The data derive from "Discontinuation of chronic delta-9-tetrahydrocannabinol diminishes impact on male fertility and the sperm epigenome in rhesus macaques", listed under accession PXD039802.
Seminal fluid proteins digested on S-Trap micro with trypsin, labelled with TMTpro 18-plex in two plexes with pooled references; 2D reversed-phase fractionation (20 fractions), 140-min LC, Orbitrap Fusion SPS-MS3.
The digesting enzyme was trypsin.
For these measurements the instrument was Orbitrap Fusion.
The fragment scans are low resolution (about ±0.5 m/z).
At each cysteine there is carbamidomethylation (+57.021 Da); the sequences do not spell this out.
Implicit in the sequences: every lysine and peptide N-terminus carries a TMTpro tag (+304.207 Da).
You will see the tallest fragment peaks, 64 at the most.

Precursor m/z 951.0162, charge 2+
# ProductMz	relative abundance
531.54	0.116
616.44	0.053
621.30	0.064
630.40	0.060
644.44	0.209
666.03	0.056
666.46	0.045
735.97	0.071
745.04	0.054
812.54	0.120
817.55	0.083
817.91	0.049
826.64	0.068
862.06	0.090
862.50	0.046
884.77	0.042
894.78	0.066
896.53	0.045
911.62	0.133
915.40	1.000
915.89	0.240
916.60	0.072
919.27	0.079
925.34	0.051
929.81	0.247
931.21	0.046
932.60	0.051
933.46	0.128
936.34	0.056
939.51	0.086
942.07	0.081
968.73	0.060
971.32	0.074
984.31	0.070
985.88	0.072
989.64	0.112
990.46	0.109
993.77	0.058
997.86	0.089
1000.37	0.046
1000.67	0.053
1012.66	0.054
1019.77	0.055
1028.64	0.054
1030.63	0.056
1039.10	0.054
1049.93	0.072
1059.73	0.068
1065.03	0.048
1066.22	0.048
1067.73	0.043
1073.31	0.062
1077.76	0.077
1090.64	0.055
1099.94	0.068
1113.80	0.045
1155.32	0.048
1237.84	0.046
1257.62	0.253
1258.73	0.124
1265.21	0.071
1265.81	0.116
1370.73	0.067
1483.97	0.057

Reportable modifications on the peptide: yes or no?
Modifications to report: none.

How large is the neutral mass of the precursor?
It is 1900.018 Da, since (m/z − 1.00728) × 2 gives that value.

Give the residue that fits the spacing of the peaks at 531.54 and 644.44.
The difference is 112.90, which corresponds to leucine or isoleucine (L/I), residue mass 113.08.

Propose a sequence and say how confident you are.
LLLPAVGPGHAGTYAC
Estimated confidence: 99%

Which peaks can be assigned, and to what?
933.46: y9; 990.46: y10; 1257.62: y13; 1370.73: y14; 531.54: b2; 644.44: b3; 812.54: b5; 911.62: b6; 968.73: b7; 862.06: b15^2; 915.40: y9-H2O; 817.55: b14-H2O^2; 616.44: a3; 942.07: precursor-H2O^2; 1258.73: y13 13C